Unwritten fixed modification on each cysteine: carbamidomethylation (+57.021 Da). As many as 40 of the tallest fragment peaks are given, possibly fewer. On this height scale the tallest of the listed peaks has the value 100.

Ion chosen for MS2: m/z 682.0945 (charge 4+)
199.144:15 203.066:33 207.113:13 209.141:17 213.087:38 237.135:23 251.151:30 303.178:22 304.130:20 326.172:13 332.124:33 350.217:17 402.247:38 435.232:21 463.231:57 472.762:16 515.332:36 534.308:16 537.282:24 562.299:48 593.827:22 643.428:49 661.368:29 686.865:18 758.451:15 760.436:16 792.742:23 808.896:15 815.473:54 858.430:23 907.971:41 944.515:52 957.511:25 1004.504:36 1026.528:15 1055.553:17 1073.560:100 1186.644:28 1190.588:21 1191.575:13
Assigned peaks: 199.144 [int VV], 203.066 [b2], 209.141 [int HV-CO], 213.087 [int PD], 237.135 [int HV], 251.151 [int LH], 303.178 [y2], 326.172 [int PDL], 332.124 [b3-H2O], 350.217 [int LHV], 402.247 [y3], 463.231 [int PDLH], 472.762 [y8 2+], 515.332 [y4], 537.282 [y9 2+], 562.299 [int PDLHV], 593.827 [y10 2+], 643.428 [y5], 661.368 [int PDLHVV], 686.865 [y11 2+], 758.451 [y6], 792.742 [y20 3+], 808.896 [y13 2+], 815.473 [y7], 858.430 [y14 2+], 907.971 [y15 2+], 944.515 [y8], 957.511 [y16 2+], 1055.553 [y9-H2O], 1073.560 [y9], 1186.644 [y10]
Proposed peptide: DSFPDLHVVVEDWIEEGDKIVQR (99%)
Modifications: none
Share of listed intensity explained: 85%

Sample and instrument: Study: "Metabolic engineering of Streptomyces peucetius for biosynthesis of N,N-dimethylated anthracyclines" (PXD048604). Derived from Streptomyces peucetius subsp. caesius. Enzyme: trypsin. Fragmentation was carried out by HCD, with Q Exactive HF as the instrument.